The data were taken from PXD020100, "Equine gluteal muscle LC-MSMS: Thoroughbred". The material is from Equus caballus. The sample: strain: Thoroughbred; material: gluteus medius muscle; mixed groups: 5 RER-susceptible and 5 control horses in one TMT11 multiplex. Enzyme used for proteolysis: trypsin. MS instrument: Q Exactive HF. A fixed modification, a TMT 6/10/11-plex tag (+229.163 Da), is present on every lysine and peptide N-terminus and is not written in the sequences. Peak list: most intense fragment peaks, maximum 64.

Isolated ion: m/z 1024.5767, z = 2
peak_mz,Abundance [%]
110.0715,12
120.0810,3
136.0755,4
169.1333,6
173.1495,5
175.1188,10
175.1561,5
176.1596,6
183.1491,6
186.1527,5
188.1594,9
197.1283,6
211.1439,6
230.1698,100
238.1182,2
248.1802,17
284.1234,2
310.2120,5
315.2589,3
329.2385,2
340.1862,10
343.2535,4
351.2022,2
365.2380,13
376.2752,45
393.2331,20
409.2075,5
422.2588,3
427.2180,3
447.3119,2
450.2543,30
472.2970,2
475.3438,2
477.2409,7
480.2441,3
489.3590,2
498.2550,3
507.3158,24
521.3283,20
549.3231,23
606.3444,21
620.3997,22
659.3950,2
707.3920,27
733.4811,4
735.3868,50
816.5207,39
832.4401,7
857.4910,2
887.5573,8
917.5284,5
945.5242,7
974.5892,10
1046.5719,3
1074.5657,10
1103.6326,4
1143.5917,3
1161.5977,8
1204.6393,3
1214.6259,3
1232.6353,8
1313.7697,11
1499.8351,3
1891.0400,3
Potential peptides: {"YGVGEPLESAPVLMK": "secure"}
PTMs: only the fixed ones | Elemental formula: C88[13C]8H156N18[15N]2O26S | Monoisotopic mass: 2047.1429 Da | Matched intensity: 83% | Backbone bonds with an ion: 13 of 14 | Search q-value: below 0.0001 | Source protein: Titin (TTN, A0A5F5PKC5) | Location: 24689-24703 | Species: Equus caballus | Precursor neutral mass: 2047.139 Da
Ion assignments:
immonium Y: 136.0755
internal PV-28: 169.1333
internal PL-28: 183.1491
internal PV: 197.1283
internal PL: 211.1439
whole tag: 230.1698
internal GEP: 284.1234
internal PVL: 310.2120
internal EPL: 340.1862
a1: 365.2380
y1: 376.2752
b1: 393.2331
a2: 422.2588
internal PLES: 427.2180
b2: 450.2543
internal PLESA: 498.2550
y2: 507.3158
a3: 521.3283
b3: 549.3231
b4: 606.3444
y3: 620.3997
a5: 707.3920
b5: 735.3868
y5: 816.5207
b6: 832.4401
y6: 887.5573
a7: 917.5284
b7: 945.5242
y7: 974.5892
a8: 1046.5719
b8: 1074.5657
y8: 1103.6326
b9-18: 1143.5917
b9: 1161.5977
a10: 1204.6393
b10-18: 1214.6259
b10: 1232.6353
y10: 1313.7697
y12: 1499.8351